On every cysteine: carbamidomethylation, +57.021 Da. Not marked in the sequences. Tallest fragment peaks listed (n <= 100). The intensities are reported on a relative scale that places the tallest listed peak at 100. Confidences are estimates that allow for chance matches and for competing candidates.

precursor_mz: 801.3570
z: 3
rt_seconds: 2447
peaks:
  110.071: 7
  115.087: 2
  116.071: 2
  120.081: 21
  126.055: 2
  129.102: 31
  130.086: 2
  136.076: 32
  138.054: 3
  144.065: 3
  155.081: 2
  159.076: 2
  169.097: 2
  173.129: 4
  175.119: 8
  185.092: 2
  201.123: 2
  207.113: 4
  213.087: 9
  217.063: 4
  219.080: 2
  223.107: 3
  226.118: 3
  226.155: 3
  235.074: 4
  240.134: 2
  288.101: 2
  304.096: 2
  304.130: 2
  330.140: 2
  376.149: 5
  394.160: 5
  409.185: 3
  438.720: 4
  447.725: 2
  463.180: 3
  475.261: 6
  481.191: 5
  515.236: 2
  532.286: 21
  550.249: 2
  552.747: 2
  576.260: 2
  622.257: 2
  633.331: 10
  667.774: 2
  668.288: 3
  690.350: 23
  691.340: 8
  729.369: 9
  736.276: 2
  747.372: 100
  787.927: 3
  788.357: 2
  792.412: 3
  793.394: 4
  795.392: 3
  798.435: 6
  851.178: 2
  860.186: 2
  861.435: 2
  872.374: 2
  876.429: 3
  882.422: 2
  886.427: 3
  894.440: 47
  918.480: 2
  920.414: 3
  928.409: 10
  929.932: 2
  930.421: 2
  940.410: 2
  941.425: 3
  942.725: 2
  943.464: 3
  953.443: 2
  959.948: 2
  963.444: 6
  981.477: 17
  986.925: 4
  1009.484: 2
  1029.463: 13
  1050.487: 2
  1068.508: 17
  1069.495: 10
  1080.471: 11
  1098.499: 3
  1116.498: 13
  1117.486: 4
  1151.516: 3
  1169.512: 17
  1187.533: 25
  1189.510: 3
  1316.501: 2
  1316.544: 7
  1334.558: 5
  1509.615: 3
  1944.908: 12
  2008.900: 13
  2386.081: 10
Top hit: (+42.01)-TSYSYRQTSAM(+15.99)SSFGGTGGGSVR - 0.90
Calculated monoisotopic mass: 2401.0605 Da
Share of listed intensity explained: 69%
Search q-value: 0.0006
Protein: Keratin, type I cytoskeletal 19 (Krt19, P19001)
Protein positions: 2-24
Taxon: Mus musculus
Measured neutral mass: 2401.049 Da
Order not shown by the fragments: S2-Y3, Y5-Q7, G19-V22
Peak identities:
175.119 → y1
475.261 → y5
532.286 → y6
633.331 → y7
690.350 → y8
747.372 → y9
894.440 → y10
447.725 → y10++
981.477 → y11
1068.508 → y12
2008.900 → y20
144.065 → b1
394.160 → b3
481.191 → b4
928.409 → b7
1029.463 → b8
515.236 → b8++
1116.498 → b9
1187.533 → b10
1334.558 → b11
729.369 → y9-H2O
876.429 → y10-H2O
438.720 → y10-H2O++
1050.487 → y12-H2O
1944.908 → y20-CH4SO
213.087 → b2-H2O
376.149 → b3-H2O
463.180 → b4-H2O
1169.512 → b10-H2O
1316.544 → b11-H2O
116.071 → a1
159.076 → SA internal
217.063 → M(+15.99)S-H2O internal
219.080 → AM(+15.99) internal
235.074 → M(+15.99)S internal
120.081 → imm F
136.076 → imm Y

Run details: The sample was taken from Mus musculus. Proteins were subjected to digestion with trypsin. The data come from Q Exactive.